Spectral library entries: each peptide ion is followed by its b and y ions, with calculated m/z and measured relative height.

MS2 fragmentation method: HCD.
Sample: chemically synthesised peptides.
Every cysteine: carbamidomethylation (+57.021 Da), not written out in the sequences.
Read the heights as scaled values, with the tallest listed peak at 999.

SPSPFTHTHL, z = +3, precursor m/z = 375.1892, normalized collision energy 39
132.102 999 y1
185.092 570 b2
269.161 771 y2
370.208 218 y3
507.267 159 y4
608.315 159 y5
755.383 131 y6

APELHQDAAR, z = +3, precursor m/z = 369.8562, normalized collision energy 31
169.097 115 b2
175.119 344 y1
246.156 133 y2
280.643 56 y5(2+)
317.193 505 y3
349.172 999 y6(2+)
405.714 389 y7(2+)
432.220 616 y4
470.236 377 y8(2+)
518.762 398 y9(2+)
560.279 854 y5
697.338 488 y6
810.422 209 y7
939.464 120 y8

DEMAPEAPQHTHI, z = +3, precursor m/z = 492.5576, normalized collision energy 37
132.102 191 y1
245.077 999 b2
269.161 240 y2
366.693 102 y6(2+)
370.208 135 y3
376.117 130 b3
402.212 114 y7(2+)
447.154 30 b4
507.267 191 y4
515.259 330 y9(2+)
550.778 83 y10(2+)
732.379 463 y6
803.416 260 y7
932.458 118 y8
1029.511 57 y9

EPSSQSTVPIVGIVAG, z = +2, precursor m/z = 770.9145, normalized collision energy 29
147.076 60 y2
246.145 186 y3
515.319 35 y6
717.305 62 b7
725.456 94 y8
816.373 613 b8
1026.510 290 b10
1125.579 84 b11
1182.600 999 b12
1295.684 141 b13

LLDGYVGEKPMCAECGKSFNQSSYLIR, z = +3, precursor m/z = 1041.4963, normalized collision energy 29
175.119 392 y1
227.175 216 b2
342.202 245 b3
399.224 132 b4
401.287 117 y3
562.287 277 b5
661.356 138 b6
671.859 149 y11(2+)
738.414 212 y6
780.385 337 y13(2+)
847.420 207 b8
866.473 175 y7
880.425 171 y15(2+)
975.515 169 b9
980.516 447 y8
998.452 156 b18(2+)
1074.487 999 y18(2+)
1127.584 286 y9
1138.535 374 y19(2+)
1203.056 195 y20(2+)
1214.616 793 y10
1231.567 748 y21(2+)
1281.101 300 y22(2+)
1363.638 327 b12
1448.657 152 y25(2+)

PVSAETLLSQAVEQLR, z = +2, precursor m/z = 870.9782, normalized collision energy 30
175.119 151 y1
197.128 304 b2
284.160 328 b3
288.203 87 y2
355.198 186 b4
416.262 148 y3
484.240 419 b5
545.304 210 y4
585.288 234 b6
644.373 125 y5
698.372 209 b7
715.410 230 y6
811.456 139 b8
843.468 255 y7
930.500 999 y8
1043.584 767 y9
1156.668 340 y10
1257.716 399 y11
1386.759 227 y12
1544.828 282 y14

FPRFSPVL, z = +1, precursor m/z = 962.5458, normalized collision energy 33
245.128 183 b2
328.223 537 y3
401.230 997 b3
415.255 442 y4
548.298 337 b4
635.330 625 b5
718.425 999 y6
815.477 459 y7
831.451 455 b7

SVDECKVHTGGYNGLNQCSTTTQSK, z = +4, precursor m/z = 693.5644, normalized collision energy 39
147.113 392 y1
187.108 795 b2
234.145 519 y2
302.135 327 b3
362.203 255 y3
463.251 601 y4
564.299 632 y5
585.764 198 b11(2+)
665.346 506 y6
667.296 232 b12(2+)
719.303 128 b6
752.378 999 y7
752.828 249 b14(2+)
770.336 118 b21(3+)
801.365 180 y14(2+)
818.371 170 b7
866.391 119 b16(2+)
912.409 528 y8
955.430 158 b8
1040.468 132 y9

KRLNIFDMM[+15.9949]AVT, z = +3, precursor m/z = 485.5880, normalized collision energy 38
120.066 659 y1
219.134 48 y2
285.203 31 b2
386.745 28 b6(2+)
444.259 999 b7(2+)
509.779 370 b8(2+)
512.330 139 b4
583.296 71 b9(2+)
625.414 85 b5
772.483 62 b6
887.510 378 b7
1018.550 138 b8